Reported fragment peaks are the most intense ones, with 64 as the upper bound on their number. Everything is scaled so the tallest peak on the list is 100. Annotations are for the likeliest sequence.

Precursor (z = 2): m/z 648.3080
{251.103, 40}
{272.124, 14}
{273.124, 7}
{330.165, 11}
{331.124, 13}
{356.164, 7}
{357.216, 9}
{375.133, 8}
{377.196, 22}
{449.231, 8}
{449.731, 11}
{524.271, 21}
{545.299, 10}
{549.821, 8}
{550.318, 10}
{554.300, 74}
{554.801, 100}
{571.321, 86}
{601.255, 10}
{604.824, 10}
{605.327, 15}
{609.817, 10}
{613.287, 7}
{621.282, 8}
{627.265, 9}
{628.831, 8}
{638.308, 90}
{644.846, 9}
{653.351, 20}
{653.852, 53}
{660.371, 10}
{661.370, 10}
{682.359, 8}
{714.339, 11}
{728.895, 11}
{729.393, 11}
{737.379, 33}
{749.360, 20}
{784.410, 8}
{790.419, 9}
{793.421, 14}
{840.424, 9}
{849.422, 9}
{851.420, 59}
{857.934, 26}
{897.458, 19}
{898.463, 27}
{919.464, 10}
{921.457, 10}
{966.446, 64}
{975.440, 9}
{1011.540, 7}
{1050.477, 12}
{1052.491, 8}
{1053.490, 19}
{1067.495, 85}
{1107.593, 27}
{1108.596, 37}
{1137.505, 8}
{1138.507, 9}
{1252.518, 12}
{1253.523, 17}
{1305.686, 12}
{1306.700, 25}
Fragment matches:
* 330.17 = b3+
* 331.12 = int(TDN)
* 377.20 = y3+
* 524.27 = y4+
* 621.28 = y5-NH3+
* 638.31 = y5+
* 737.38 = y6+
* 851.42 = y7+
* 966.45 = y8+
* 1067.50 = y9+
Leading candidate: DLTDNVNFMAR
Chance of being right: 0.99
Elemental formula: C54H86N16O19S
Calculated mass: 1294.5976 Da
Matched intensity: 30%
Backbone bonds with an ion: 7 of 10
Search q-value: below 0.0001
Measured neutral mass: 1294.601 Da
Residues whose order the peaks leave open: D1-L2, M9-R11

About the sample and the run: Species: Myxococcus xanthus DK 1622. The sample: strain: DK1622 background; material: cells. Protease used: trypsin. Mass spectrometer Orbitrap Exploris 480, fragmentation HCD.